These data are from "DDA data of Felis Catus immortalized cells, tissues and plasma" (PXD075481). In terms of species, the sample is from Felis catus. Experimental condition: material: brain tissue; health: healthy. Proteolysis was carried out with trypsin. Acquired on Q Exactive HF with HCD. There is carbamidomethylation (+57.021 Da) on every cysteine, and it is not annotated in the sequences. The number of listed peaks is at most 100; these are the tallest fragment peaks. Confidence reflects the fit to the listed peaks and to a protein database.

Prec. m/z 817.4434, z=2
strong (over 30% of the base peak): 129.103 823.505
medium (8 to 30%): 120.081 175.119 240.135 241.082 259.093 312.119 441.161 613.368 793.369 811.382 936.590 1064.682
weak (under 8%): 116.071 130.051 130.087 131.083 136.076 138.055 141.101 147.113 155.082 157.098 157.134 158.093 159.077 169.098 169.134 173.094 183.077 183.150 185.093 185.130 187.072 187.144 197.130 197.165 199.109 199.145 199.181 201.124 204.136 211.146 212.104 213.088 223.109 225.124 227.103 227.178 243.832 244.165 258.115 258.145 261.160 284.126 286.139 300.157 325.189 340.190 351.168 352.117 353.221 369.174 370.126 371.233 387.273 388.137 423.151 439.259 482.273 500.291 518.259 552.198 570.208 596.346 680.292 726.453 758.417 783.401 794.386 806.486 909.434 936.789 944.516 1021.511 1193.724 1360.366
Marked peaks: y1 at 175.119, y3 at 387.273, y5 at 613.368, y6 at 726.453, y7 at 823.505, y8 at 936.590, y9 at 1064.682, y10 at 1193.724, b2 at 183.077, b3 at 312.119, b4 at 441.161, b5 at 570.208, b7 at 811.382, b9 at 1021.511, y1-NH3 at 158.093, y5-NH3 at 596.346, y7-NH3 at 806.486, b4-H2O at 423.151, b5-H2O at 552.198, b6-H2O at 680.292, b7-H2O at 793.369, a2 at 155.082, a3 at 284.126, int(LP-CO) at 183.150, int(PE-CO) at 199.109, int(LP) at 211.146, int(PE) at 227.103, int(EK-H2O) at 240.135, int(EE-H2O) at 241.082, int(EK) at 258.145, int(EE) at 259.093, int(EEE-H2O) at 370.126, int(EEE) at 388.137, int(PELV) at 439.259
Proposed peptide: (pyro)-QAEEEKLPLPELVR
ID confidence: secure
Theoretical neutral mass: 1632.8723 Da
Explained intensity: 70%
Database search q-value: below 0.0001
Protein: Triosephosphate isomerase (USP5, A0ABI7XRR2)
Species: Felis catus
Measured neutral mass: 1632.872 Da
Residues the ladder does not order: Q1-A2, P10-E11, L12-V13